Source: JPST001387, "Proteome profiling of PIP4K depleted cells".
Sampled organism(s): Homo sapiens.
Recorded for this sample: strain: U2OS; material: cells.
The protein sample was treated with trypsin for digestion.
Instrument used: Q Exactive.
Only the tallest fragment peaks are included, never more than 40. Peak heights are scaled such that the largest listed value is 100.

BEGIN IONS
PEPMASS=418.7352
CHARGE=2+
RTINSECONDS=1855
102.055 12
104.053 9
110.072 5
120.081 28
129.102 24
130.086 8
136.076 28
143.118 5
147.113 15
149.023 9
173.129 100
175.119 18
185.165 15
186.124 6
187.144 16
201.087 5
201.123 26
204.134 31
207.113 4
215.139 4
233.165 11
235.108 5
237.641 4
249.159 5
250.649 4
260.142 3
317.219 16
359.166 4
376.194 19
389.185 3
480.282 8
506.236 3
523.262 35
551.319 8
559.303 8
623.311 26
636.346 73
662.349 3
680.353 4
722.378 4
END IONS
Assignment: SILFSNR
P(correct): 0.99
Could also be: none
Modifications: none
Formula: C37H61N11O11
Theoretical neutral mass: 835.4552 Da
Mass error: +0.8 ppm
Cleavages seen: 4 of 6
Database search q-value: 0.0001
Source protein: Tetratricopeptide repeat protein 1 (TTC1, Q99614)
Residues: 155-161
Precursor neutral mass: 835.456 Da
Fragment annotation: F immonium 120.081, a2 173.129, y1 175.119, b2 201.123, internal FS-CO 207.113, internal FS 235.108, y3-NH3 359.166, y3 376.194, y4-NH3 506.236, y4 523.262, y5 636.346, b6 662.349
Probable second peptide in the scan: MKEIAEAYLGK (3+, m/z 418.23): y1 147.113, y2 204.134, b2 260.142, y3 317.219, b3 389.185, y4 480.282, y5 551.319